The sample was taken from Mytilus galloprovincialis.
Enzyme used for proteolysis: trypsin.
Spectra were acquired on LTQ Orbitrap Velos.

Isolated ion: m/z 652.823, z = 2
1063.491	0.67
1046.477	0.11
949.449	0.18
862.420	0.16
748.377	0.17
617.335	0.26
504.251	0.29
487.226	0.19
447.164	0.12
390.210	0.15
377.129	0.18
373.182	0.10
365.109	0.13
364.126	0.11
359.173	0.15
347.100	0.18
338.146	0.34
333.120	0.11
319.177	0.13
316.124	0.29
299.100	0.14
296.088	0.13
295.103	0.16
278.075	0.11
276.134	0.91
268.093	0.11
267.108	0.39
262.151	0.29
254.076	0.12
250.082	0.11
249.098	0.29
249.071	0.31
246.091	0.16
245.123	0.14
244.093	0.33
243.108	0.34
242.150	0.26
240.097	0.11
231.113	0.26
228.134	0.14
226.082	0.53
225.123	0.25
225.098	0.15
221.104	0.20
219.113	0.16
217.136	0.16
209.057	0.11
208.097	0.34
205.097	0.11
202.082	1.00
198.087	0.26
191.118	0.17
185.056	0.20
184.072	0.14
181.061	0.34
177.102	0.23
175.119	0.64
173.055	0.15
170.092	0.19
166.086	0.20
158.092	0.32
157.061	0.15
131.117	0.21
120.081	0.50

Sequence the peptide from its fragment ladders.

The precursor at m/z 652.823, charge 2+, has a neutral mass of 1303.631 Da.

y ladder as read from the C-terminus, with water plus a proton (19.018) as the base:
y1 175.119: +156.101 = R
y2 262.151: +87.032 = S
y3 390.210: +128.059 = Q
y4 504.251: +114.041 = N
y5 617.335: +113.084 = L/I
y6 748.377: +131.042 = M
y7 862.420: +114.043 = N
y8 949.449: +87.029 = S
y9 1063.491: +114.042 = N
Remainder from the last y ion to MH+: 241.15 = a gap that may be L/I + Q (this step gives no order)

Partial sequence: [241.15 Da]NSNMLNQSR. Leu and Ile weigh the same, so both are written L.

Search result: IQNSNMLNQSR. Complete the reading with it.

241.15 = IQ (calculated 241.143)
Calculated mass 1303.630 Da; observed 1303.631 Da.

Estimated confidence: high
Fragment ions: y1-NH3 158.092; y1 175.119; b2-NH3 225.123; b2 242.150; y2-NH3 245.123; y2 262.151; int NSN 316.124; int SNM 333.120; int NML 359.173; y3-NH3 373.182; y3 390.210; int NSNM 447.164; y4-NH3 487.226; y4 504.251; y5 617.335; y6 748.377; y7 862.420; y8 949.449; y9-NH3 1046.477; y9 1063.491